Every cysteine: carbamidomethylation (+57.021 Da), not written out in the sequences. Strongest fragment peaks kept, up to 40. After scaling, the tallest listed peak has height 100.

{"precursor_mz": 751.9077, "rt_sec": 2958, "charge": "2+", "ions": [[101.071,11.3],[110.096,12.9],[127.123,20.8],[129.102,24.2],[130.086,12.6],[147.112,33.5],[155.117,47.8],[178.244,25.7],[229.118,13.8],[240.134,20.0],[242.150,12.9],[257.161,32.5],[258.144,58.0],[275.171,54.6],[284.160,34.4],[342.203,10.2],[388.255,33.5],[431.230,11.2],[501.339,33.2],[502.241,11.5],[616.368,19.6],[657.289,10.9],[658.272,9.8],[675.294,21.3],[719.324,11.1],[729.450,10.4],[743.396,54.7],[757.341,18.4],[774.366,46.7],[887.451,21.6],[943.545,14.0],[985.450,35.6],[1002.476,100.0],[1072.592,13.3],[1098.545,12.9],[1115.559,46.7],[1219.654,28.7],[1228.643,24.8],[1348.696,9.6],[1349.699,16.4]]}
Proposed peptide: [+26.0157]-KEFEDVIDIIQK [good]
Backbone bonds with an ion: 11 of 11
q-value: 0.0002
From protein: Threonine--tRNA ligase (thrS, A0A0S3UHV0)
Stretches of unproven order: none
Fragment matches:
* 101.071 = imm Q
* 127.123 = a1
* 129.102 = y1-18
* 130.086 = y1-17
* 147.112 = y1
* 155.117 = b1
* 229.118 = internal ID
* 242.150 = internal IQ
* 257.161 = y2-18
* 258.144 = y2-17
* 275.171 = y2
* 284.160 = b2
* 342.203 = internal IDI
* 388.255 = y3
* 431.230 = b3
* 501.339 = y4
* 616.368 = y5
* 657.289 = b5-18
* 658.272 = b5-17
* 675.294 = b5
* 729.450 = y6
* 743.396 = prec-17^2
* 757.341 = b6-17
* 774.366 = b6
* 887.451 = b7
* 943.545 = y8
* 985.450 = b8-17
* 1002.476 = b8
* 1072.592 = y9
* 1115.559 = b9
* 1219.654 = y10
* 1228.643 = b10
* 1348.696 = y11

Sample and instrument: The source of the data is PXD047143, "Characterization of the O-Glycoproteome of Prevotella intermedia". The sample was obtained from Prevotella intermedia ATCC 25611 = DSM 20706. Experimental condition: strain: ATCC 25611. The peptides result from digestion with trypsin. The data come from Orbitrap Fusion Lumos.